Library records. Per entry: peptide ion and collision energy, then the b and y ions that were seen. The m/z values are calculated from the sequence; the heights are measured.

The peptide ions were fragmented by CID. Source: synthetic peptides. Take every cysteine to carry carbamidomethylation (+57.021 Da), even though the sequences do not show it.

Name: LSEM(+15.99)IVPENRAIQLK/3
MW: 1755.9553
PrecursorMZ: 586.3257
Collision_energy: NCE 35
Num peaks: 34
201.12 3 b2
251.17 1 y4²⁺
260.20 2 y2
330.17 2 b3
388.26 1 y3
421.76 18 y7²⁺
477.20 13 b4
486.29 3 y8²⁺
501.34 1 y4
534.81 100 y9²⁺
572.38 6 y5
584.35 1 y10²⁺
590.29 1 b5
593.30 1 b10²⁺
640.89 27 y11²⁺
685.36 3 b12²⁺
689.35 10 b6
714.41 52 y12²⁺
728.48 1 y6
749.39 3 b13²⁺
778.93 49 y13²⁺
786.41 1 b7
805.93 1 b14²⁺
822.44 46 y14²⁺
842.52 2 y7
915.45 3 b8
971.56 1 y8
1068.62 3 y9
1167.68 1 y10
1185.59 1 b10
1256.63 1 b11
1280.77 1 y11
1369.71 1 b12
1497.77 1 b13

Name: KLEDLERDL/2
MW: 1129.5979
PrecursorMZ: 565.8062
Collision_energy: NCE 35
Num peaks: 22
242.19 10 b2
247.13 2 y2
266.64 1 y4²⁺
300.17 1 b5²⁺
323.18 1 y5²⁺
364.69 1 b6²⁺
371.23 11 b3
403.23 24 y3
442.75 22 b7²⁺
445.22 2 y7²⁺
486.26 51 b4
500.26 80 b8²⁺
501.76 5 y8²⁺
532.27 28 y4
599.34 6 b5
645.36 73 y5
728.38 8 b6
760.38 48 y6
884.48 1 b7
889.43 100 y7
999.51 1 b8
1002.51 86 y8

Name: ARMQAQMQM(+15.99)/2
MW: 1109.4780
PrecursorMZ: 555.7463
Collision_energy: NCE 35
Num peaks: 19
166.05 15 y1
228.15 10 b2
244.13 1 b4²⁺
279.64 1 b5²⁺
294.11 27 y2
343.67 1 b6²⁺
359.19 6 b3
409.19 8 b7²⁺
425.15 70 y3
473.22 24 b8²⁺
487.24 46 b4
520.23 3 y8²⁺
558.28 1 b5
624.25 27 y5
686.34 100 b6
752.31 4 y6
817.38 69 b7
883.35 17 y7
945.44 87 b8

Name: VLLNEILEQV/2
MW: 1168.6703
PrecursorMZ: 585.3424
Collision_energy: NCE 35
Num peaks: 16
213.16 6 b2
246.14 21 y2
326.24 11 b3
375.19 26 y3
440.29 9 b4
488.27 92 y4
569.33 51 b5
601.36 26 y5
682.41 100 b6
730.40 9 y6
795.50 40 b7
844.44 9 y7
924.54 42 b8
957.53 3 y8
1052.60 30 b9
1070.61 1 y9

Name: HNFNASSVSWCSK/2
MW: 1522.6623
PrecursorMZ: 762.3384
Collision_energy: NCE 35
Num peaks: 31
234.14 7 y2
252.11 25 b2
336.15 2 b6²⁺
394.18 15 y3
399.18 6 b3
427.20 1 y7²⁺
429.20 1 b8²⁺
472.71 3 b9²⁺
506.23 1 y9²⁺
513.22 11 b4
563.25 1 y10²⁺
580.25 20 y4
584.26 22 b5
636.79 3 y11²⁺
645.77 1 b11²⁺
667.29 66 y5
671.29 11 b6
689.29 2 b12²⁺
693.81 3 y12²⁺
766.36 2 y6
853.39 27 y7
857.39 23 b8
940.42 50 y8
944.42 15 b9
1011.46 30 y9
1125.50 58 y10
1130.50 13 b10
1272.57 100 y11
1290.53 13 b11
1377.56 7 b12
1386.61 48 y12

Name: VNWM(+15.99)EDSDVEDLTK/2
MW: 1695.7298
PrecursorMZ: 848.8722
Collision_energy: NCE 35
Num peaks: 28
248.16 1 y2
361.24 4 y3
400.20 5 b3
410.21 1 y7²⁺
476.27 11 y4
511.24 1 y9²⁺
547.23 6 b4
605.31 16 y5
649.28 2 y11²⁺
676.28 5 b5
704.38 8 y6
742.32 100 y12²⁺
791.30 7 b6
799.34 10 y13²⁺
819.41 9 y7
878.33 2 b7
906.44 14 y8
993.36 5 b8
1021.47 22 y9
1092.43 6 b9
1150.51 34 y10
1221.47 6 b10
1297.55 19 y11
1336.50 4 b11
1449.58 4 b12
1483.63 7 y12
1550.63 2 b13
1597.67 1 y13

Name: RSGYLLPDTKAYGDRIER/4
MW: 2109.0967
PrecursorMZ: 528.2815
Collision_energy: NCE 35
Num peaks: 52
175.12 5 y1
209.13 1 y3²⁺
230.13 1 y5³⁺
244.14 1 b2
249.14 1 y6³⁺
287.18 4 y4²⁺
289.16 1 b5²⁺
301.16 2 b3
303.49 1 y7³⁺
304.16 1 y2
327.17 1 y8³⁺
344.69 1 y5²⁺
345.70 2 b6²⁺
369.87 1 y9³⁺
373.20 2 y6²⁺
394.23 1 b7²⁺
401.56 2 b11³⁺
403.55 49 y10³⁺
417.25 1 y3
454.73 4 y7²⁺
464.23 11 b4
474.24 100 y12³⁺
490.25 19 y8²⁺
502.26 2 b9²⁺
513.26 2 b14³⁺
549.63 3 y14³⁺
554.30 6 y9²⁺
565.29 1 b15³⁺
573.35 2 y4
577.31 48 b5
602.99 2 b16³⁺
603.99 1 y15³⁺
604.82 25 y10²⁺
662.34 16 y11²⁺
683.36 3 b12²⁺
688.37 1 y5
690.39 36 b6
710.86 79 y12²⁺
711.87 83 b13²⁺
745.40 4 y6
767.40 4 y13²⁺
769.39 3 b14²⁺
787.45 1 b7
847.44 1 b15²⁺
902.47 14 b8
905.48 1 y15²⁺
908.46 1 y7
933.99 1 y16²⁺
968.50 1 b17²⁺
977.51 1 y17²⁺
979.50 1 y8
1003.52 1 b9

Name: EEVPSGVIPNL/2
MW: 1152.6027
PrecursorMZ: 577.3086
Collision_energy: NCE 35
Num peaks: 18
246.14 4 y2
259.09 5 b2
343.20 81 y3
358.16 15 b3
455.21 7 b4
456.28 100 y4
542.25 5 b5
555.35 24 y5
599.27 1 b6
612.37 2 y6
698.34 79 b7
699.40 22 y7
796.46 32 y8
811.42 83 b8
895.52 2 y9
908.47 10 b9
1022.52 7 b10
1024.57 1 y10

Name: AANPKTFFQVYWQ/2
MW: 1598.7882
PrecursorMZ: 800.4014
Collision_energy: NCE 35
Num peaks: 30
257.12 2 b3
292.16 1 b6²⁺
333.16 36 y2
354.18 1 b4
439.23 1 b8²⁺
482.27 2 b5
496.22 35 y3
503.26 3 b9²⁺
552.80 17 b10²⁺
583.32 3 b6
595.29 13 y4
623.82 1 y9²⁺
634.33 28 b11²⁺
672.34 24 y10²⁺
723.35 11 y5
727.37 100 b12²⁺
729.36 12 y11²⁺
730.39 11 b7
764.88 1 y12²⁺
870.41 8 y6
877.46 15 b8
1005.52 24 b9
1017.48 3 y7
1104.58 94 b10
1118.53 3 y8
1246.63 1 y9
1267.65 93 b11
1343.68 7 y10
1453.73 25 b12
1457.72 1 y11

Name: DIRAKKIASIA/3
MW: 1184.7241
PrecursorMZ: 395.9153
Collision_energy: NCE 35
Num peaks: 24
193.11 1 b3²⁺
203.14 1 y2
228.63 1 b4²⁺
229.12 1 b2
290.17 1 y3
292.68 1 b5²⁺
356.73 4 b6²⁺
365.74 1 y7²⁺
385.22 1 b3
401.26 1 y8²⁺
413.27 2 b7²⁺
448.79 8 b8²⁺
456.26 1 b4
474.29 1 y5
479.31 2 y9²⁺
492.30 21 b9²⁺
548.85 100 b10²⁺
584.35 1 b5
602.39 1 y6
712.45 1 b6
825.53 1 b7
896.57 1 b8
957.62 1 y9
983.60 1 b9

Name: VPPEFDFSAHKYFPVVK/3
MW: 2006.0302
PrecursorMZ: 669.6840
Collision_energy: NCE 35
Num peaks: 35
197.13 2 b2
246.18 1 y2
294.18 1 b3
295.19 1 y5²⁺
345.25 1 y3
423.22 1 b4
440.77 1 y7²⁺
442.30 1 y4
509.30 1 y8²⁺
564.26 1 b10²⁺
570.29 2 b5
588.33 1 y10²⁺
589.37 2 y5
628.31 2 b11²⁺
685.32 1 b6
709.84 1 b12²⁺
719.38 1 y12²⁺
752.43 1 y6
783.37 2 b13²⁺
792.91 1 y13²⁺
831.90 1 b14²⁺
832.39 1 b7
857.44 2 y14²⁺
880.53 1 y7
881.44 2 b15²⁺
905.96 100 y15²⁺
919.42 1 b8
954.49 3 y16²⁺
990.46 1 b9
1017.59 1 y8
1127.52 1 b10
1175.66 1 y10
1322.73 1 y11
1437.75 1 y12
1584.82 1 y13

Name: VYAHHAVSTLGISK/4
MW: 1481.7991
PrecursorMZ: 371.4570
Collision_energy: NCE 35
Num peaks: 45
117.58 1 y2²⁺
147.11 1 y1
174.12 3 y3²⁺
202.63 23 y4²⁺
227.12 1 b6³⁺
234.14 19 y2
236.12 1 b4²⁺
259.17 6 y5²⁺
260.14 1 b7³⁺
263.14 2 b2
289.15 1 b8³⁺
309.69 1 y6²⁺
322.83 8 b9³⁺
338.20 1 y10³⁺
340.17 1 b6²⁺
347.23 9 y3
353.21 3 y7²⁺
360.53 20 b10³⁺
379.53 9 b11³⁺
383.88 1 y11³⁺
389.70 2 b7²⁺
402.74 1 y8²⁺
404.25 100 y4
407.56 8 y12³⁺
417.23 4 b12³⁺
433.22 2 b8²⁺
438.26 1 y9²⁺
446.24 1 b13³⁺
461.92 4 y13³⁺
471.24 4 b4
483.74 89 b9²⁺
506.79 1 y10²⁺
517.33 2 y5
540.29 24 b10²⁺
568.80 26 b11²⁺
575.32 1 y11²⁺
608.29 1 b5
618.38 1 y6
625.34 1 b12²⁺
679.33 1 b6
692.37 1 y13²⁺
705.41 1 y7
778.40 1 b7
966.48 1 b9
1136.58 1 b11